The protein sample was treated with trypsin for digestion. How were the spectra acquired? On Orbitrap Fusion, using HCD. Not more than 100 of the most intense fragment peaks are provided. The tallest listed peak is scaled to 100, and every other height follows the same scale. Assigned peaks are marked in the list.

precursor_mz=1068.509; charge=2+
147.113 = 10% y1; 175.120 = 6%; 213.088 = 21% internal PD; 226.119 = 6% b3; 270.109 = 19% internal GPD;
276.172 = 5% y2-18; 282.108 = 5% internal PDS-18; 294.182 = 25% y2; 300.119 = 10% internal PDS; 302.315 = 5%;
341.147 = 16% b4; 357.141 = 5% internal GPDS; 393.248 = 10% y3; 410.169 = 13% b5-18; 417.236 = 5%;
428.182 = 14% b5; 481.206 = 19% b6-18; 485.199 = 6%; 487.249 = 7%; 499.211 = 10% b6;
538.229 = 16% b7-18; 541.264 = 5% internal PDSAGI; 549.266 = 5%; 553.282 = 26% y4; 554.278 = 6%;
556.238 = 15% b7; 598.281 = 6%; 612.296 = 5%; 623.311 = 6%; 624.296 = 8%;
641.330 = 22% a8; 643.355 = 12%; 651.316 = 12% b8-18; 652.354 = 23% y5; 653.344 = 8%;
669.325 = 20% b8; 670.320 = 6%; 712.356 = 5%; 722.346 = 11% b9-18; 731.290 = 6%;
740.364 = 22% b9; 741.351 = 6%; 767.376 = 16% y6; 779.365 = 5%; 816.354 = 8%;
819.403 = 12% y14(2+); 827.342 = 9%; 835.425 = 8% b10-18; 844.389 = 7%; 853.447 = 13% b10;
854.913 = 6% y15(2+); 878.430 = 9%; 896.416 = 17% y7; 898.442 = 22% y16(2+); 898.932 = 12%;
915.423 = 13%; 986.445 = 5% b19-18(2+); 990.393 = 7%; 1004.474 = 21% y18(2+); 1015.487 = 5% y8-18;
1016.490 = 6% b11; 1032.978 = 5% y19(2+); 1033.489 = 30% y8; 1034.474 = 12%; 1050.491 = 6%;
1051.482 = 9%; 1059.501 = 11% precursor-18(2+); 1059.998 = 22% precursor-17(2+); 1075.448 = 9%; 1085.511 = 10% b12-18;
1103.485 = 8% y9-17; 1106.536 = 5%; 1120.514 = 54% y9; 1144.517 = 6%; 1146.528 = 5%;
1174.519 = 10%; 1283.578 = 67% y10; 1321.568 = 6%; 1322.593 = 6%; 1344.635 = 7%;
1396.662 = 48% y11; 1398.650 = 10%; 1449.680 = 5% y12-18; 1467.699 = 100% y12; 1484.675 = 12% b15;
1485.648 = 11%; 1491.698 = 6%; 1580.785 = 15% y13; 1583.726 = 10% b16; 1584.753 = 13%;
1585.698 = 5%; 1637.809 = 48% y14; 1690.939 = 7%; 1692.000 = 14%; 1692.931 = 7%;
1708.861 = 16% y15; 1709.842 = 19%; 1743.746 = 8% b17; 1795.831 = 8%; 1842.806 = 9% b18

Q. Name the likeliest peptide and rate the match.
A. AGPDSAGIALYSHEDVC(+57.02)VFK
Confidence: 99%
Lower-ranked matches: nothing close

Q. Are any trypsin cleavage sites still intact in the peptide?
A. No missed cleavages.

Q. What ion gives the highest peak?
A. It is y12 at m/z 1467.699: the last 12 residues (ALYSHEDVCVFK), charge 1+.